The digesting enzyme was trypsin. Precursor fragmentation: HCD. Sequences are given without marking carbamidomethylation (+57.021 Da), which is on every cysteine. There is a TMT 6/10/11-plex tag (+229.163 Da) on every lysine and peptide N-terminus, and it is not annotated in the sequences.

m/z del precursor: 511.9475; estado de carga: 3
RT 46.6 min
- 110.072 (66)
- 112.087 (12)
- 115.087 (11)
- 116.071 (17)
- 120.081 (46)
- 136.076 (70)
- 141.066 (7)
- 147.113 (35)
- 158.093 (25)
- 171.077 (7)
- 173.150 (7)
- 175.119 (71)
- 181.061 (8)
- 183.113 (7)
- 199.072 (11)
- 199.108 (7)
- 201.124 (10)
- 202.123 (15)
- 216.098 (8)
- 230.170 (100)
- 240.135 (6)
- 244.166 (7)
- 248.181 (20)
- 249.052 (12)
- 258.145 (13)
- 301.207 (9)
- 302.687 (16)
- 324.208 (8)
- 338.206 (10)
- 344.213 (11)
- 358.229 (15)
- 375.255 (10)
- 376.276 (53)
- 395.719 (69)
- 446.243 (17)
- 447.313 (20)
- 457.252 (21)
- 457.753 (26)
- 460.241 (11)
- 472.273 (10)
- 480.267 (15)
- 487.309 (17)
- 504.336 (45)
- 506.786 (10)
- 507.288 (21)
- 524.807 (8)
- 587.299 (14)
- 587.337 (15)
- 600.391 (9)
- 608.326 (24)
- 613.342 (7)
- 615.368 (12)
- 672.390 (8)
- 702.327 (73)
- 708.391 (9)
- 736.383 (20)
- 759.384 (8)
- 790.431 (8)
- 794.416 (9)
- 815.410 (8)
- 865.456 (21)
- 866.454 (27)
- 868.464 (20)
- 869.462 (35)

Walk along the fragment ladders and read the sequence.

The 3+ precursor at m/z 511.9475 corresponds to a neutral mass of 1532.821 Da.

With water plus a proton (19.018) as the starting point, the y ladder from the C-terminus reads:
y1 376.276: +357.258 = K(+229.16)
y2 447.313: +71.037 = A
y3 504.336: +57.023 = G
Gap from the last y ion to MH+: 1029.49 = a gap that this step does not resolve

The b-ion series, read from the N-terminus, with a start of 1.007 (one proton):
b1 344.213: +343.206 = N with the terminal +229.16
b2 472.273: +128.060 = Q
b3 587.299: +115.026 = D
b4 702.327: +115.028 = D
b5 815.410: +113.083 = L/I

Between the cleavages of b 815.410 and y 504.336, by the precursor mass: 215.09 = a mass that would fit N + T, or Q + S

Together the steps give NQDDL[215.09 Da]GAK, with each open stretch written as its mass. Leu and Ile weigh the same, so both are written L.

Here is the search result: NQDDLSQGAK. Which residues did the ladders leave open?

SQ accounts for the 215.09 gap (calc. 215.091).
Its calculated mass is 1532.820 Da, and the precursor gives 1532.821.

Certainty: confident
Fragment ions:
- intact tag, 230.170
- b4, 702.327
- y1, 376.276
- y3, 504.336
- y2, 447.313
- y3-NH3, 487.309
- b3, 587.299
- y4-NH3, 615.368
- b1, 344.213
- b2, 472.273
- b5, 815.410